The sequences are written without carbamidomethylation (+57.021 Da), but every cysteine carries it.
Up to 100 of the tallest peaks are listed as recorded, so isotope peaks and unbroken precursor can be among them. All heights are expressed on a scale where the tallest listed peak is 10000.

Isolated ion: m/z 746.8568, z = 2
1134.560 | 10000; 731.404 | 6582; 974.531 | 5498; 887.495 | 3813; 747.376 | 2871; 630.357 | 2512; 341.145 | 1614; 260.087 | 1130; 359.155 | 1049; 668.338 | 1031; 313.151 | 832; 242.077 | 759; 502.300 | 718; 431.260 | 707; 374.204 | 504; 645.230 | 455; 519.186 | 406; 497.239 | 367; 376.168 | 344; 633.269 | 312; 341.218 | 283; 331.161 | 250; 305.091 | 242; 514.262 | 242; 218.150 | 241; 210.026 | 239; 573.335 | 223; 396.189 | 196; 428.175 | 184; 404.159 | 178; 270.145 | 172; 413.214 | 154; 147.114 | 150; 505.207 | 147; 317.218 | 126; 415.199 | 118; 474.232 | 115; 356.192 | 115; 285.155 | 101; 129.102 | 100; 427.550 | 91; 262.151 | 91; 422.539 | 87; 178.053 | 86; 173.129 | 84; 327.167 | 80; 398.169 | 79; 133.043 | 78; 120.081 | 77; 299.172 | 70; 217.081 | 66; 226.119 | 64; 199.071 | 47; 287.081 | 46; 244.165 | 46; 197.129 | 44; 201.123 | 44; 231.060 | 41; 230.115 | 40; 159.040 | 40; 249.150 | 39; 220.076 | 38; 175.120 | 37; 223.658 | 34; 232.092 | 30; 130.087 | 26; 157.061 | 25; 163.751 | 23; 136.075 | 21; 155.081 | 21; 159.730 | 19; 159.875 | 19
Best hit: [Carbamyl]-DTVCSGVTGAANVAK 85%
Modifications: carbamylation on the N-terminus
Theoretical neutral mass: 1491.6988 Da
Explained intensity: 80%
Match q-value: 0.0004
From protein: Perilipin-4 (PLIN4, Q96Q06)
Taxon: Homo sapiens
Precursor neutral mass: 1491.699 Da
Residues whose order the peaks leave open: G6-V7
Fragment annotation: y1-H2O 129.102, y1-NH3 130.087, imm C(cam) 133.043, y1 147.114, b1 159.040, y2-NH3 201.123, y2 218.150, int. TGA 230.115, a2 232.092, b2-H2O 242.077, b2 260.087, int. ANV 285.155, int. CSG-H2O 287.081, int. CSG 305.091, y3 317.218, a3 331.161, b3-H2O 341.145, int. AANV 356.192, b3 359.155, int. VCSG 404.159, y4 431.260, y5 502.300, b4 519.186, y6 573.335, y7 630.357, b6-H2O 645.230, y8 731.404, y10 887.495, y11 974.531, y12 1134.560

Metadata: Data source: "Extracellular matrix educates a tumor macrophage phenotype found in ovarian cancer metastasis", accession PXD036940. Species: Homo sapiens. Conditions of this sample: clinical group: ovarian cancer metastasis; extract: ECM enrichment, urea solubilization, trypsin digest. The protease here was trypsin. Acquisition was done on Q Exactive.